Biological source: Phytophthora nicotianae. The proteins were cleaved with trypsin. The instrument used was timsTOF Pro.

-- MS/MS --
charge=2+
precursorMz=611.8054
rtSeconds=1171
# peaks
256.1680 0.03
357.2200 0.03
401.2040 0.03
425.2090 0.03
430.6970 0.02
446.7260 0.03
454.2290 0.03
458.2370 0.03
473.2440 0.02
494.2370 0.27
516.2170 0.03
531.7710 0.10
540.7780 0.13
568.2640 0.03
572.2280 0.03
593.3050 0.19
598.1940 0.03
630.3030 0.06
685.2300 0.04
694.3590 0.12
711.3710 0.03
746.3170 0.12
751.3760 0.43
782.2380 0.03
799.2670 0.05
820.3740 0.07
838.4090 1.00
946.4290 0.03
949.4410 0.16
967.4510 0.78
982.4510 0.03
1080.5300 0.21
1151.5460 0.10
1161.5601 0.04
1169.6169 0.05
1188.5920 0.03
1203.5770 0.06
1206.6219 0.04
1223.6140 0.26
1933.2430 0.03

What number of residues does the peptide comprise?
The peptide is 12 residues long.

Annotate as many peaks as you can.
494.2370 [y4], 593.3050 [y5 +V], 694.3590 [y6 +T], 751.3760 [y7 +G], 838.4090 [y8 +S], 967.4510 [y9 +E], 1080.5300 [y10 +L], 540.7780 [y10(2+)], 256.1680 [b3 +AAL], 630.3030 [b7], 949.4410 [y9-H2O], 531.7710 [y10-H2O(2+)], 454.2290 [b5-H2O], 711.3710 [b8-H2O], 401.2040 [ALES internal]

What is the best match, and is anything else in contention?
#1 AALESGTVGFDR [almost certain]

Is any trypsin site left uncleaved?
None were missed.

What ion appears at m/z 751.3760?
Identity of m/z 751.3760: y7 - the last 7 residues (GTVGFDR), charge 1+.